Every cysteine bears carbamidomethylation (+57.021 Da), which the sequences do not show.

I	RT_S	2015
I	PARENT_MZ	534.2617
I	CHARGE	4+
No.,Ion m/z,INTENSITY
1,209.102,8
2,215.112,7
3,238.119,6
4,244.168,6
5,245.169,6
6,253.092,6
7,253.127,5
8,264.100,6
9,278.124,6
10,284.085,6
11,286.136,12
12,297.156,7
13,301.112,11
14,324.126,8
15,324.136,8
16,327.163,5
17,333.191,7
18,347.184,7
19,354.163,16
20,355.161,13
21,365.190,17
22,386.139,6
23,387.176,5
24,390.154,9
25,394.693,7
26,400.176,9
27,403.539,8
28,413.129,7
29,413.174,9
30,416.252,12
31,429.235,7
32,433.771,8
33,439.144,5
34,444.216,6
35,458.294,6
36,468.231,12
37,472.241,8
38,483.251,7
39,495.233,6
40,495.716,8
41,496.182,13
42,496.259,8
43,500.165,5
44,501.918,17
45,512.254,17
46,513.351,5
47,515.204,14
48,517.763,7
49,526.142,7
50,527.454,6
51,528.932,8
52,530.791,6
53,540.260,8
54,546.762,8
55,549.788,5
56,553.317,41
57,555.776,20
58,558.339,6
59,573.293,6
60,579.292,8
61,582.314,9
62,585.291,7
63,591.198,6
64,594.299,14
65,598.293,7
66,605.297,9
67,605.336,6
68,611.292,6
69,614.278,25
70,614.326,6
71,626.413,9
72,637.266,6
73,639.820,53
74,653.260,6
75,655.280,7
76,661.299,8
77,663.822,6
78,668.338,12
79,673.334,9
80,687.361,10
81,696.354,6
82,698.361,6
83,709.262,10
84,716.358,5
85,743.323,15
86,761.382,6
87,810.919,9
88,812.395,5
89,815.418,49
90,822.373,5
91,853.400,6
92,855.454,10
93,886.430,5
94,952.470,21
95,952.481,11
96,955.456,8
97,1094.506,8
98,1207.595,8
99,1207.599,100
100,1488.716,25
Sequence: NDAVDVEIAPSAHFDHGLAR, high, 99%
Modifications: none
Formula: C92H140N28O31
Monoisotopic mass: 2133.0239 Da
Bond coverage: 14 of 19
Protein: FtsZ-localized protein C (fzlC, A0A0H3C3S1)
Observed mass: 2133.018 Da
Fragment assignments: b3-NH3 = 284.085, int DAV = 286.136, b3 = 301.112, int APSA = 327.163, b4 = 400.176, y4 = 416.252, y8-NH3^2 = 468.231, y9^2 = 512.254, b5 = 515.204, y10-H2O^2 = 546.762, y5 = 553.317, y10^2 = 555.776, b6 = 614.278, y12^2 = 639.820, int PSAHFD = 655.280, y6 = 668.338, y13-H2O^2 = 687.361, y13^2 = 696.354, b7 = 743.323, y7 = 815.418, y8 = 952.470, b11-NH3 = 1094.506, y11 = 1207.595

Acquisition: Organism of origin: Caulobacter vibrioides NA1000. Sample conditions: strain: NA1000; material: whole cells. Protease used: trypsin. The instrument was timsTOF Pro.